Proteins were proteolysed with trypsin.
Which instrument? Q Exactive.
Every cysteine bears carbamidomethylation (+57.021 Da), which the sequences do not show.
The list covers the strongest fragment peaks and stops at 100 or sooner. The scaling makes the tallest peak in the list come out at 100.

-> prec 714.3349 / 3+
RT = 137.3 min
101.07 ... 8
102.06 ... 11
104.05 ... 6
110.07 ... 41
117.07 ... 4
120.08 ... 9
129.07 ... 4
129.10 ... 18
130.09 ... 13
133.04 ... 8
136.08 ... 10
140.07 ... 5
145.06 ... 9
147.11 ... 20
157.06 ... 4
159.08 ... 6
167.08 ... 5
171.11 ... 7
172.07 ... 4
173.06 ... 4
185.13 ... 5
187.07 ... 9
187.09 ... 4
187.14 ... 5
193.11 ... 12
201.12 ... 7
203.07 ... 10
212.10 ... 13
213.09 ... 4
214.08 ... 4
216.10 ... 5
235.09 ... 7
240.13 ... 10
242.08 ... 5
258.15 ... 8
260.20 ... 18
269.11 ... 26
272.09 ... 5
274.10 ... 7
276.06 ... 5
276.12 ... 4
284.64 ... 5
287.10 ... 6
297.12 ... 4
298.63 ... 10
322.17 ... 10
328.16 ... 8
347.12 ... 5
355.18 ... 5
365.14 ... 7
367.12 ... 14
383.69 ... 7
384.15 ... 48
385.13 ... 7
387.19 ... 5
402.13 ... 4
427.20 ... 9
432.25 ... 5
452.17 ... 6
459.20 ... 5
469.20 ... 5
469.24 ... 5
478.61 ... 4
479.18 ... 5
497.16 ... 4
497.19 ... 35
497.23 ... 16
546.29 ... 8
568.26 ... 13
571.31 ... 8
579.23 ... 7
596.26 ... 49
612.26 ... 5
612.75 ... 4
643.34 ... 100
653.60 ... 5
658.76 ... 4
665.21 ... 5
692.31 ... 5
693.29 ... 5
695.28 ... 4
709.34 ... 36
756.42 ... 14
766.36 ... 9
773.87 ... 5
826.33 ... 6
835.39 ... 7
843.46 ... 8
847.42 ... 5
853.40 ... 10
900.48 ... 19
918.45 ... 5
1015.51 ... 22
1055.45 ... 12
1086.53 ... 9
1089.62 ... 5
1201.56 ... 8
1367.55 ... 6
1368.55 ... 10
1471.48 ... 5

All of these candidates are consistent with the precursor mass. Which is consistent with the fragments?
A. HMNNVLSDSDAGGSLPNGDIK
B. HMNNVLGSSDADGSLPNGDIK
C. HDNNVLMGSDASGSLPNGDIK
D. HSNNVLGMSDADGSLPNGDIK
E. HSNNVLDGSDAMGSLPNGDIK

(B)
Series b and y, matched ions: 16 for A, 24 for B, 10 for C, 16 for D and 10 for E.

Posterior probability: 99%
Peak annotations: {"y1": 147.11, "y2": 260.20, "y4": 432.25, "y5": 546.29, "y6": 643.34, "y6++": 322.17, "y7": 756.42, "y8": 843.46, "y9": 900.48, "y10": 1015.51, "y11": 1086.53, "y12": 1201.56, "b2": 269.11, "b4": 497.19, "b5": 596.26, "b5++": 298.63, "b6": 709.34, "b6++": 355.18, "b7": 766.36, "b7++": 383.69, "b8": 853.40, "b8++": 427.20, "b10": 1055.45, "b14++": 693.29, "y1-H2O": 129.10, "y1-NH3": 130.09, "b3-H2O": 365.14, "b4-H2O": 479.18, "b5-NH3": 579.23, "b6-NH3": 692.31, "b8-H2O": 835.39, "b12-H2O++": 612.26, "b12-NH3++": 612.75, "b14-H2O": 1367.55, "b14-NH3": 1368.55, "a4": 469.20, "a5": 568.26, "internal GS-CO": 117.07, "internal GS": 145.06, "internal DA-CO": 159.08, "internal LG": 171.11, "internal NG": 172.07, "internal DG": 173.06, "internal DA": 187.07, "internal SL": 201.12, "internal SD": 203.07, "internal PN": 212.10, "internal LGS-H2O": 240.13, "internal LGS": 258.15, "internal SDA": 274.10, "internal NGD": 287.10, "internal NNV": 328.16, "internal GSSD": 347.12, "internal PNGD": 384.15, "internal MNNV": 459.20, "internal PNGDI": 497.23, "imm M": 104.05, "imm H": 110.07}